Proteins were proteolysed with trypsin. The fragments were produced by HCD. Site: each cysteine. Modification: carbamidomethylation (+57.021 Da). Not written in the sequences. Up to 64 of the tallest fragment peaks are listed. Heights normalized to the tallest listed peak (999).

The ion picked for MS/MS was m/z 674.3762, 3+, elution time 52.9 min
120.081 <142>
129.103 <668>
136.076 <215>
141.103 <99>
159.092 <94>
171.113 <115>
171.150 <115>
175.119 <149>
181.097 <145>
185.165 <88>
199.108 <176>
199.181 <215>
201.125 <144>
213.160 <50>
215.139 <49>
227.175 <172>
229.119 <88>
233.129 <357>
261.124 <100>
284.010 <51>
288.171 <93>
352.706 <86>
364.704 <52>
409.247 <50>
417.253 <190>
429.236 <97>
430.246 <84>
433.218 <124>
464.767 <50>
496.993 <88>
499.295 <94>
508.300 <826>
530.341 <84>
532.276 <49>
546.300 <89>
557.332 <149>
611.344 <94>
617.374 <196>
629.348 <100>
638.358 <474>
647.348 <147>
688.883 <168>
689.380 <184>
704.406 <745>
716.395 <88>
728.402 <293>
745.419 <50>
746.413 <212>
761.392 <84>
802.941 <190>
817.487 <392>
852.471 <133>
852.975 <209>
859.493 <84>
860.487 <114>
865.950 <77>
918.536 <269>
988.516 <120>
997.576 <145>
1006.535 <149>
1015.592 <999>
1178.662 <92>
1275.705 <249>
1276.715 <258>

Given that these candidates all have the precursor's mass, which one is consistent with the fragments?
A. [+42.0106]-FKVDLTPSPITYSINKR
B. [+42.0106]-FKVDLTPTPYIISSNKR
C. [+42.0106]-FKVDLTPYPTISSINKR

[+42.0106]-FKVDLTPYPTISSINKR (C).

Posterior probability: 99%
Interpreted peaks: {"y1": 175.119, "y4": 530.341, "y5": 617.374, "y6": 704.406, "y6(2+)": 352.706, "y7": 817.487, "y7(2+)": 409.247, "y8": 918.536, "y9": 1015.592, "y9(2+)": 508.300, "y10": 1178.662, "y11": 1275.705, "y11(2+)": 638.358, "y12(2+)": 688.883, "y13(2+)": 745.419, "y15(2+)": 852.471, "b3": 417.253, "b4": 532.276, "b6": 746.413, "b8": 1006.535, "b14(2+)": 802.941, "y9-H2O": 997.576, "y9-H2O(2+)": 499.295, "y11-H2O(2+)": 629.348, "b6-H2O": 728.402, "b6-H2O(2+)": 364.704, "b8-H2O": 988.516, "internal TP-CO": 171.113, "internal TP-H2O": 181.097, "internal TP": 199.108, "internal IS": 201.125, "internal LT": 215.139, "internal DL": 229.119, "internal PY-CO": 233.129, "internal PY": 261.124, "internal VDLT": 429.236, "immonium F": 120.081, "immonium Y": 136.076, "y12(2+) iso1": 689.380, "y15(2+) iso1": 852.975, "y11 iso1": 1276.715}